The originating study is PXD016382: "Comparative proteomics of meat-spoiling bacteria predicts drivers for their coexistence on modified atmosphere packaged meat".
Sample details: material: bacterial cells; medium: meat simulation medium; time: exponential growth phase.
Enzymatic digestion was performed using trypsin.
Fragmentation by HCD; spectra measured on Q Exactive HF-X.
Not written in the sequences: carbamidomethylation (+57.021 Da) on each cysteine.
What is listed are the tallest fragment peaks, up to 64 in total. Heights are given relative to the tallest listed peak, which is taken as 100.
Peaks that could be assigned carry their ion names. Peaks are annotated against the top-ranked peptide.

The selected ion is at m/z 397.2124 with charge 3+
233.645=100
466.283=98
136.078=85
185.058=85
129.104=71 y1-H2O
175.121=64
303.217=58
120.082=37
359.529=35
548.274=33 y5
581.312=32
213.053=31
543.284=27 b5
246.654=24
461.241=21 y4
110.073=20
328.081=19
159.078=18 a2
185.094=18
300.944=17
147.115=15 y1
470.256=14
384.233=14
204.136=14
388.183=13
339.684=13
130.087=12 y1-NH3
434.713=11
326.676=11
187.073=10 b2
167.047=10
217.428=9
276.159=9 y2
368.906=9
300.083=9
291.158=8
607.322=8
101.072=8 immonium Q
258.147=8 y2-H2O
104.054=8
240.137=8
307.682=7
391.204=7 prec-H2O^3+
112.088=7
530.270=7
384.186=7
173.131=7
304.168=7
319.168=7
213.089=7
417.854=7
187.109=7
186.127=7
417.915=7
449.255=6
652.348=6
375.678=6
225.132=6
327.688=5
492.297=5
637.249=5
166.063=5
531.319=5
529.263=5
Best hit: GEKIDVSGQEK (confidence 90%)
Theoretical neutral mass: 1188.5986 Da
Precursor mass error: +14.0 ppm
Share of listed intensity explained: 19%
Bond coverage: 6 of 10
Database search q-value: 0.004
Protein match: PhoH-like protein (RAK27_04865, A0AAW9JN08)
Neutral mass: 1188.615 Da